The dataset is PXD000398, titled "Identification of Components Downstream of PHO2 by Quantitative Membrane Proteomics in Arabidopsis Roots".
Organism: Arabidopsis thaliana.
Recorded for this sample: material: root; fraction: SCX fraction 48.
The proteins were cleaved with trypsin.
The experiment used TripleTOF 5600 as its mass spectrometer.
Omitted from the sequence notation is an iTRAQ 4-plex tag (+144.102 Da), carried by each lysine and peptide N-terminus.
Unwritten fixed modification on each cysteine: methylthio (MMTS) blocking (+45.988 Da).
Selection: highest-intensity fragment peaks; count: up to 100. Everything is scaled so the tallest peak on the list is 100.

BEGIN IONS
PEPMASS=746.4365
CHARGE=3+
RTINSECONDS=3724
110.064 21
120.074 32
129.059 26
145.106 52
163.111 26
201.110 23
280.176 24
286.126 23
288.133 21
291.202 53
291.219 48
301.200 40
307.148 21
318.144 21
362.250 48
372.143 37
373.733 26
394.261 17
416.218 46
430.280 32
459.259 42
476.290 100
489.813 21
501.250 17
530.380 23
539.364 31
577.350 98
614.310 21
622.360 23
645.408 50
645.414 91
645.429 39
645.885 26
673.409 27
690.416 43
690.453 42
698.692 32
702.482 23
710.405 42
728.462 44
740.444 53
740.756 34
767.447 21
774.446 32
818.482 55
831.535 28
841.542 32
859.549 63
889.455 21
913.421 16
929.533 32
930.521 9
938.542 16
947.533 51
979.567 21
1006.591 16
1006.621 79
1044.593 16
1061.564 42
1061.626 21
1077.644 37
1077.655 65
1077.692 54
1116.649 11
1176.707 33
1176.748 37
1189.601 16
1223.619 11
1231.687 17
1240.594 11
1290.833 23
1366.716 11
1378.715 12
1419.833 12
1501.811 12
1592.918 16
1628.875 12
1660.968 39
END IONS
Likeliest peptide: LKDTIFAVNEQLTNAK
Posterior probability: 99%
Alternatives: none
Elemental formula: C92[13C]9H169N24[15N]3O29
Monoisotopic mass: 2236.2793 Da
Precursor mass error: +3.8 ppm
Intensity explained: 51%
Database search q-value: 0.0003
Peak identities: 291.22 is y1 | 362.25 is y2 | 373.73 is b4++ | 430.28 is b5++ | 476.29 is y3 | 530.38 is b2 | 577.35 is y4 | 645.41 is b3 | 645.89 is b9++ | 673.41 is y5-NH3 | 690.42 is y5 | 710.41 is b10++ | 728.46 is b4-H2O | 740.44 is p-H2O+++ | 740.76 is p-NH3+++ | 774.45 is b11++ | 818.48 is y6 | 841.54 is b5-H2O | 859.55 is b5 | 929.53 is y7-H2O | 938.54 is b14++ | 947.53 is y7 | 1006.62 is b6 | 1061.56 is y8 | 1077.66 is b7 | 1176.71 is b8 | 1231.69 is y10 | 1419.83 is b10 | 1660.97 is b12